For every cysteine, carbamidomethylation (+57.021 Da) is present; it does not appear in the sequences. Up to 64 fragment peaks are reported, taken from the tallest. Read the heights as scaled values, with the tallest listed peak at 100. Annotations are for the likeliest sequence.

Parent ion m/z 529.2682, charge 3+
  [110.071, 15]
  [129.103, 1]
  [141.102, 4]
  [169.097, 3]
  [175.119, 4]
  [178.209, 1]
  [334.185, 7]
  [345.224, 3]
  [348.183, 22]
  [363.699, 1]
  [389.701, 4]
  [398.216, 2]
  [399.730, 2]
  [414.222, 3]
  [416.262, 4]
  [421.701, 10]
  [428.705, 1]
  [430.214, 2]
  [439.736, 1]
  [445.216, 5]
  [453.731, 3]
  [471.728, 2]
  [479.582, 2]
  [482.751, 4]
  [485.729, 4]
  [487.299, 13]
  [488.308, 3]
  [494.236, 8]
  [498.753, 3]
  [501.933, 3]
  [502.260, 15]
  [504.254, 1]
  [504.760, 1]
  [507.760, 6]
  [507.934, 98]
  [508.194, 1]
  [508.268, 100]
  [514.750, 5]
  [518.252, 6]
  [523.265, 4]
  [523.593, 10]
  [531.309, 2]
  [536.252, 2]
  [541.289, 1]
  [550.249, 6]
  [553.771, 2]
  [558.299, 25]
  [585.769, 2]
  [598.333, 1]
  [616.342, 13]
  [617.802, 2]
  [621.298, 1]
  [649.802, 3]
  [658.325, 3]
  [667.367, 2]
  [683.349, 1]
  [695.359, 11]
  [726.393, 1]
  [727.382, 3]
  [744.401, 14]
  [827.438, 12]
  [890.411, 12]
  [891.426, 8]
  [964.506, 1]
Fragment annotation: 175.119 y1, 345.224 y3, 416.262 y4, 487.299 y5, 616.342 y6, 744.401 y7, 514.750 y9++, 445.216 b4, 558.299 b5, 695.359 b6, 348.183 b6++, 421.701 b7++, 485.729 b8++, 550.249 b9++, 585.769 b10++, 649.802 b12++, 598.333 y6-H2O, 726.393 y7-H2O, 363.699 y7-H2O++, 827.438 y8-CH4SO, 964.506 y9-CH4SO, 482.751 y9-CH4SO++, 667.367 a6, 507.934 parent-CH4SO+++, 523.265 parent-H2O+++, 523.593 parent-NH3+++, 110.071 imm H, 488.308 y5 13C, 508.268 parent-CH4SO+++ 13C
Putative peptide: RSNSLHM(ox)QEAAGIR 99%
Mods: oxidation on M7
Elemental formula: C63H108N24O22S
Monoisotopic mass: 1584.7791 Da
Measured neutral mass: 1584.783 Da
Stretches of unproven order: R1-S4

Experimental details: Synthetic tryptic peptide pools, 1 h LC gradient, Orbitrap Fusion Lumos, DDA with HCD, ion trap CID, ETD fragmentation methods. Sample details: run type: standard; material: synthetic tryptic peptide pool. The method of fragmentation was HCD. No biological sample was used; the peptides were synthesised.